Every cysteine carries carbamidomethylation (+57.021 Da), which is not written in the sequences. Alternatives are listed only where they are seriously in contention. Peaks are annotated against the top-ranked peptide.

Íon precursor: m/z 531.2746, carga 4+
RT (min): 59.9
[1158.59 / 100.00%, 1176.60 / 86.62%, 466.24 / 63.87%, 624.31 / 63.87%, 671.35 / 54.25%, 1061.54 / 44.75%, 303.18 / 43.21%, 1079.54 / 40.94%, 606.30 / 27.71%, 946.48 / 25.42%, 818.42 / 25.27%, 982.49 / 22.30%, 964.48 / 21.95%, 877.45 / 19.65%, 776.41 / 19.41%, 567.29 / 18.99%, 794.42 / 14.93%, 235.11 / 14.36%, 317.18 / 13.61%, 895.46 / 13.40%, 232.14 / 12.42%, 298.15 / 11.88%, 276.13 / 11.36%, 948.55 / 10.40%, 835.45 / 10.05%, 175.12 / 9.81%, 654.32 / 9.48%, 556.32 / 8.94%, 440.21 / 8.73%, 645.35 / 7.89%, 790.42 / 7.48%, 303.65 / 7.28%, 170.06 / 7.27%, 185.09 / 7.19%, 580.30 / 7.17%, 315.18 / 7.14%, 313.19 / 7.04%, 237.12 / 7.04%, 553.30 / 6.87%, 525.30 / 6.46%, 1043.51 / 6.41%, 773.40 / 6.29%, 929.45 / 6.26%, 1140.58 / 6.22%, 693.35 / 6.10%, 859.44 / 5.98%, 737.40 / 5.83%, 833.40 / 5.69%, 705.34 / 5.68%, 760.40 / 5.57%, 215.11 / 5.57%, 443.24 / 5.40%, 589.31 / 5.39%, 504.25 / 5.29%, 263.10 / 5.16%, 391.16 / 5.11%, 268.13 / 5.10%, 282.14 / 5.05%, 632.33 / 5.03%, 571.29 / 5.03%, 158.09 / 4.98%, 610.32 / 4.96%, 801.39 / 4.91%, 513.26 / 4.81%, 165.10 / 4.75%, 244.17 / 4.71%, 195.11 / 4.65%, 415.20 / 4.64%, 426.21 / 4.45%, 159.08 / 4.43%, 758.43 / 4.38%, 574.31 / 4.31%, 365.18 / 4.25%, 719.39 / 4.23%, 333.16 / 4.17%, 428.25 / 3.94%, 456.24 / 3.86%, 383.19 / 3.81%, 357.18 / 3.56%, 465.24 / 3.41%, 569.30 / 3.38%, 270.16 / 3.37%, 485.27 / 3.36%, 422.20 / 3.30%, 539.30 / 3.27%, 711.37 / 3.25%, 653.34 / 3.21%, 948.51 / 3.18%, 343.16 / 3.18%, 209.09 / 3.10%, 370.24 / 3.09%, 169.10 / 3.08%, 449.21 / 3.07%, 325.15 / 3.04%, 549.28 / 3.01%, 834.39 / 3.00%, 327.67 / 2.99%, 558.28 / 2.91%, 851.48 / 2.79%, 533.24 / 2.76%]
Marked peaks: 158.09 = b2++; 159.08 = TG internal; 175.12 = y1; 185.09 = PS internal; 195.11 = PP internal; 215.11 = y2-NH3; 232.14 = y2; 235.11 = YA internal; 263.10 = DF internal; 276.13 = FQ internal; 282.14 = PPS internal; 298.15 = b2-NH3; 303.18 = y3; 303.65 = y6-H2O++; 315.18 = b2; 327.67 = b6-NH3++; 343.16 = PSTG internal; 357.18 = GAID internal; 370.24 = KGAI internal; 383.19 = PPST internal; 391.16 = DFQ internal; 426.21 = b4-NH3; 440.21 = PPSTG internal; 443.24 = b4; 449.21 = y4-NH3; 456.24 = PSTGL internal; 465.24 = b8-NH3++; 466.24 = y4; 504.25 = IDFQ internal; 513.26 = b9-H2O++; 539.30 = b5-NH3; 549.28 = y5-H2O; 553.30 = PPSTGL internal; 556.32 = b5; 567.29 = y5; 580.30 = y12-NH3++; 606.30 = y6-H2O; 624.31 = y6; 653.34 = b6-H2O; 654.32 = b6-NH3; 671.35 = b6; 693.35 = b13++; 719.39 = y7-H2O; 737.40 = y7; 776.41 = y8-H2O; 790.42 = a7; 794.42 = y8; 801.39 = b7-NH3; 818.42 = b7; 877.45 = y9-H2O; 895.46 = y9; 929.45 = b8-NH3; 946.48 = b8; 964.48 = y10-H2O; 982.49 = y10; 1061.54 = y11-H2O; 1079.54 = y11; 1140.58 = b10; 1158.59 = y12-H2O; 1176.60 = y12
Proposed peptide: WKGAIDFQPPSTGLGTYAGR
ID confidence: 0.99
Modifications: none | Molecular formula: C97H144N26O28 | Theoretical neutral mass: 2121.0643 Da | Cleavages seen: 17 of 19 | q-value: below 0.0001 | Source protein: Transketolase (SMACR_04018, A0A8S8ZPE7) | Location: 392-411 | Taxon: Sordaria macrospora | Precursor neutral mass: 2121.069 Da

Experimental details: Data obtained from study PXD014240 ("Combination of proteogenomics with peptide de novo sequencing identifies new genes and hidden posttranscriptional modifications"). Sample: Sordaria macrospora. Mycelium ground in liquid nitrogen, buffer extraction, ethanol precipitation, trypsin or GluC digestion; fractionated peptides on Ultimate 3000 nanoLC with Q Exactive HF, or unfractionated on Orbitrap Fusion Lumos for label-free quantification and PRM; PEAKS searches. Conditions of this sample: strain: R19027 (wild type); genotype: wild type; genome: PRJNA391581; material: mycelium; time: 7 days; medium: BMM liquid medium; method: trypsin digestion, pH 8. Digestion protease: trypsin.